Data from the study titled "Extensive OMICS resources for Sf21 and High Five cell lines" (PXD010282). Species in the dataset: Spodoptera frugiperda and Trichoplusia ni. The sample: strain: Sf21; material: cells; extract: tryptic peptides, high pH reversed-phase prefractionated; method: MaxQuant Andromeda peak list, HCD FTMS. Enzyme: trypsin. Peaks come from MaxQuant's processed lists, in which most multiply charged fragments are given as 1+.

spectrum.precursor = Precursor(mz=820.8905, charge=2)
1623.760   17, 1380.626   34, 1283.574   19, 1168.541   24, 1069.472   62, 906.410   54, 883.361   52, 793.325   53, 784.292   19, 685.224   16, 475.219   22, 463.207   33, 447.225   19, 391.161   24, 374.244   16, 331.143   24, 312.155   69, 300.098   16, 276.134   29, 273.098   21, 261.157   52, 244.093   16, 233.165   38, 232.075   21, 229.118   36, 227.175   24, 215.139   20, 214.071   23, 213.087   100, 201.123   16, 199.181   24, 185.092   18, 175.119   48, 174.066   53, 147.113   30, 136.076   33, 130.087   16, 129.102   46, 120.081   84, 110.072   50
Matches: {"FLPDVYINTDQC(+57.02)R": "tentative, 50%", "FIPDVYINTDQC(+57.02)R": "tentative, 50%"}
These differ only by I and L, which have the same mass.
Peak annotations (best match):
1623.760   17 unknown, 1380.626   34 y11, 1283.574   19 y10, 1168.541   24 y9, 1069.472   62 y8, 906.410   54 y7, 883.361   52 unknown, 793.325   53 y6, 784.292   19 unknown, 685.224   16 unknown, 475.219   22 internal PDVY, 463.207   33 y3, 447.225   19 unknown, 391.161   24 unknown, 374.244   16 unknown, 331.143   24 unknown, 312.155   69 internal PDV, 300.098   16 unknown, 276.134   29 unknown, 273.098   21 unknown, 261.157   52 b2, 244.093   16 unknown, 233.165   38 a2, 232.075   21 unknown, 229.118   36 unknown, 227.175   24 unknown, 215.139   20 unknown, 214.071   23 unknown, 213.087   100 unknown, 201.123   16 unknown, 199.181   24 unknown, 185.092   18 unknown, 175.119   48 y1, 174.066   53 unknown, 147.113   30 unknown, 136.076   33 Imm-Y, 130.087   16 unknown, 129.102   46 unknown, 120.081   84 Imm-F, 110.072   50 unknown